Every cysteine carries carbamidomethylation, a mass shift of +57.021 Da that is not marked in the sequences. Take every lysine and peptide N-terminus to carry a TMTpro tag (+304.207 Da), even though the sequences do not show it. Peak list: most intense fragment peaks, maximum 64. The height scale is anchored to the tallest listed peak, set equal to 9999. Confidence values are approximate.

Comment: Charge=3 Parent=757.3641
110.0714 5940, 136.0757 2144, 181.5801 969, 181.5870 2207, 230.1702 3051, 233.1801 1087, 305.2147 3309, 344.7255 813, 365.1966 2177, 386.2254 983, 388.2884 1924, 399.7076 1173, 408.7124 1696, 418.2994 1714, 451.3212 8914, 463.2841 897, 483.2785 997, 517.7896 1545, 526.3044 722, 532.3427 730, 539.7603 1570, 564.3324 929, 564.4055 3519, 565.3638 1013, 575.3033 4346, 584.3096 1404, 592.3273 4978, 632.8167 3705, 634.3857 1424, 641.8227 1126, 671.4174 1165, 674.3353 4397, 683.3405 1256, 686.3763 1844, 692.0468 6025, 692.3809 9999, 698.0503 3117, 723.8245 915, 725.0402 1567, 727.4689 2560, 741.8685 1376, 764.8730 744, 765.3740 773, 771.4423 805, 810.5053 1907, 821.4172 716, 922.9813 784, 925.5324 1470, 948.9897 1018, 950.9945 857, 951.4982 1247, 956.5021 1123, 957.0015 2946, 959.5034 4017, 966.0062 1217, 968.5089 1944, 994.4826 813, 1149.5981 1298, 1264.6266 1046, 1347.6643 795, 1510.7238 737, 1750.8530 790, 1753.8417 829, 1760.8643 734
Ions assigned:
y1: 451.3212
y2: 564.4055
y3: 727.4689
b1: 418.2994
b2: 532.3427
b3++: 344.7255
b5++: 483.2785
y4-H3PO4: 810.5053
y5-H3PO4: 925.5324
b3-NH3: 671.4174
b6-H3PO4++: 517.7896
b7-H3PO4: 1149.5981
b7-H3PO4++: 575.3033
b8-H3PO4: 1264.6266
b8-H3PO4++: 632.8167
Y immonium: 136.0757
intact tag: 305.2147
Peptide call: INRYNS[+79.9663]DDT[+79.9663]YIK, probability 0.99
PTMs: phosphorylation on S6 and phosphorylation on T9
Molecular formula: C81[13C]14H152N20[15N]4O35P2
Calculated monoisotopic mass: 2269.0678 Da

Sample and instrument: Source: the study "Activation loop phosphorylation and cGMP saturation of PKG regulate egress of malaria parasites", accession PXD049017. Species sampled: Plasmodium falciparum 3D7. Saponin-lysed schizonts, urea extraction, LysC/trypsin digestion, TMTpro 18-plex labelling, SMOAC (TiO2 and Fe-NTA) phosphopeptide enrichment, high-pH reversed-phase fractionation; nanoLC on 50 cm EASY-Spray column, Orbitrap DDA with HCD MS2 and SPS MS3. Sample conditions: strain: 3D7; material: schizonts; treatment: compound 2 for 2 h then washout for 15 min; extract: phosphopeptides (SMOAC TiO2 and Fe-NTA), high pH reversed-phase fraction; tmt mix: PKG-GFP control, pkg T695A and pkg T695E lines (rapamycin treated), 3 biological x 2 technical replicates; fraction: 4. Digested with trypsin. The spectra come from Orbitrap Eclipse, and fragmentation was by HCD.